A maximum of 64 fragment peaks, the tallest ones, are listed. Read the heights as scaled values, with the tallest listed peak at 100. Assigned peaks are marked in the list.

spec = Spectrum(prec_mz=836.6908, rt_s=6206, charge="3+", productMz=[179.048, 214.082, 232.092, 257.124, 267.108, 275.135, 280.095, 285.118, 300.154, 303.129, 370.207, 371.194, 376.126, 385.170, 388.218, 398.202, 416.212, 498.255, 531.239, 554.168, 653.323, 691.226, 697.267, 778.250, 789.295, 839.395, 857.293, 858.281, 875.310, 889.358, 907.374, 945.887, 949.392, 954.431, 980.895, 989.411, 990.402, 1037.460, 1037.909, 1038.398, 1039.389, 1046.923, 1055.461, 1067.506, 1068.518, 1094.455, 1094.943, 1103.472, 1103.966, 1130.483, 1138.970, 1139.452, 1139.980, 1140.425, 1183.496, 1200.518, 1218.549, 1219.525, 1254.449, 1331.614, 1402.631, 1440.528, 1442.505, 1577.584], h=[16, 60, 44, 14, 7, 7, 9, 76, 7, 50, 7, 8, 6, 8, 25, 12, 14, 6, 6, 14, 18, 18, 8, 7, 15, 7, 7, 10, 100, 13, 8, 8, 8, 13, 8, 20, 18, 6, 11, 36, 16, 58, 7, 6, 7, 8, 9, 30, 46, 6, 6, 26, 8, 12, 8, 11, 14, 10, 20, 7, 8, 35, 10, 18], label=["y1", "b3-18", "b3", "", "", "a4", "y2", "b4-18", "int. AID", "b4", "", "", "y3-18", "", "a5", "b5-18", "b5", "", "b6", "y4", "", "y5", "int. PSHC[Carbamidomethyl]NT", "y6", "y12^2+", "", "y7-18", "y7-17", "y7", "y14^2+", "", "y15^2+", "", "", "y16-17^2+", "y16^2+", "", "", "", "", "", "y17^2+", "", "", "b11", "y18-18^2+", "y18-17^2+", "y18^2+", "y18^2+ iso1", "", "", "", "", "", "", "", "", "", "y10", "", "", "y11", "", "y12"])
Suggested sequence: SGSAIDSISLHWDTYPSHC[Carbamidomethyl]NTC[Carbamidomethyl], 99%
Mods: carbamidomethylation on C19 and carbamidomethylation on C22
Theoretical neutral mass: 2507.0482 Da
Precursor error: +1.0 ppm
Residues the ladder does not order: S1-S3, S9-L10, D13-Y15, C19-N20

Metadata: Digestion of the proteins employed trypsin. Run on Q Exactive HF, fragmented with HCD.